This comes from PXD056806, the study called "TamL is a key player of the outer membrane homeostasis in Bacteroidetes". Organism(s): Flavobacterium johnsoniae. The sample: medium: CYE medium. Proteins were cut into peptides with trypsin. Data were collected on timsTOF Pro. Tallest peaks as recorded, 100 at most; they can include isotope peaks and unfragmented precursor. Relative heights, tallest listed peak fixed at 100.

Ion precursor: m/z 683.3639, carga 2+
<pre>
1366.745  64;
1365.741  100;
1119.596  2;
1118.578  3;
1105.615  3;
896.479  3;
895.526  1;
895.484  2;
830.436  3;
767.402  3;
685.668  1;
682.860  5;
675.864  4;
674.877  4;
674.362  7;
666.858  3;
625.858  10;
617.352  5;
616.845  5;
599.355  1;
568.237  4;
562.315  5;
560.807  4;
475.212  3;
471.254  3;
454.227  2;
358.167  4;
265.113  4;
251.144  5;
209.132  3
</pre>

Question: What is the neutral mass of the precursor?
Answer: 1364.713 Da = 2 × (m/z − 1.00728).

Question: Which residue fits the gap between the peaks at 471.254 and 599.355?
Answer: Gap: 128.101 | Match: lysine (K) | Residue mass: 128.095

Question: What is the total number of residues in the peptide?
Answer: 11 residues in total.

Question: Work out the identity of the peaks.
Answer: 358.17 -> b3, 454.23 -> b4-NH3, 471.25 -> b4, 599.36 -> b5, 616.85 -> y10-H2O++, 617.35 -> y10-NH3++, 625.86 -> y10++, 674.36 -> precursor-H2O++, 767.40 -> y6, 895.48 -> y7, 1118.58 -> b9

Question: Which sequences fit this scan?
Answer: DKNLKNEYLTK (strong)

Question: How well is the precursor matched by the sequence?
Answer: Theory gives m/z 683.3723; the error is then -12.2 ppm.

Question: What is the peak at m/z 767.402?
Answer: m/z 767.402, ion y6, the last 6 residues (NEYLTK), charge 1+.